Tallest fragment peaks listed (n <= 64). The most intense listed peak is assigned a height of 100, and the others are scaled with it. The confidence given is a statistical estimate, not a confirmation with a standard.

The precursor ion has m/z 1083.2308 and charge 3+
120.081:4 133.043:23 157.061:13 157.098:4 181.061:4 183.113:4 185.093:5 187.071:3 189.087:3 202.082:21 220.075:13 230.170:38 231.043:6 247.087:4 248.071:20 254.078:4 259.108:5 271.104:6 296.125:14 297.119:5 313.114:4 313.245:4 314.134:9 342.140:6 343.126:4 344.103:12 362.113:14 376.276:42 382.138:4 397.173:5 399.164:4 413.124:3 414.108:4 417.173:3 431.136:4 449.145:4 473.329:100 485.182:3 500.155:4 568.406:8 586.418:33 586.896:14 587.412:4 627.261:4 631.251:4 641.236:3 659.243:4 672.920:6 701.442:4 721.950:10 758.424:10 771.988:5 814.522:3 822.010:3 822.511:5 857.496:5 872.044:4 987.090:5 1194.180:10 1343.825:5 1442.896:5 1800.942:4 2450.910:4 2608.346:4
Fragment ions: a1+ 133.043 | int. GV 157.098 | int. PS 185.093 | int. GE 187.071 | int. SN 202.082 | a2+ 220.075 | intact tag 230.170 | b2+ 248.071 | int. EPS-H2O 296.125 | int. EPS 314.134 | b3-H2O+ 344.103 | b3+ 362.113 | y1+ 376.276 | b4-H2O+ 431.136 | b4+ 449.145 | y2+ 473.329 | y3-H2O+ 568.406 | y3+ 586.418 | b7-NH3+ 659.243 | y4+ 701.442 | y9++ 721.950 | y5+ 814.522 | y11++ 822.010 | y11++ isotope 822.511 | y8+ 1343.825 | y9+ 1442.896
Putative peptide: C[Carbamidomethyl]SNSAGVGEPSETTEVTVVGDK[TMT6plex]LDIPK[TMT6plex], fairly high, 90%
PTMs: carbamidomethylation on C1, a TMT 6/10/11-plex tag on K22 and a TMT 6/10/11-plex tag on K27; Elemental formula: C132[13C]8H233N33[15N]2O50S; Monoisotopic mass: 3246.6695 Da; Error: +0.3 ppm; Share of listed intensity explained: 68%; Bond coverage: 11 of 26; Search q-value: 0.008; Observed mass: 3246.671 Da; Order not shown by the fragments: C1-S2, A5-V16, T17-V18, G20-K22

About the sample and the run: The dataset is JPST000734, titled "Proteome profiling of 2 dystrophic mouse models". This sample is of Mus musculus origin. Sample conditions: strain: C57BL/6 background; material: tibialis anterior muscle; health: mixed: healthy and Duchenne muscular dystrophy models; time: 80 weeks of age; multiplexed genotypes: wild type, mdx, mdx52 (3 mice each); fraction: IEF fraction 30. Proteolytic enzyme: trypsin. Acquisition: HCD on Q Exactive.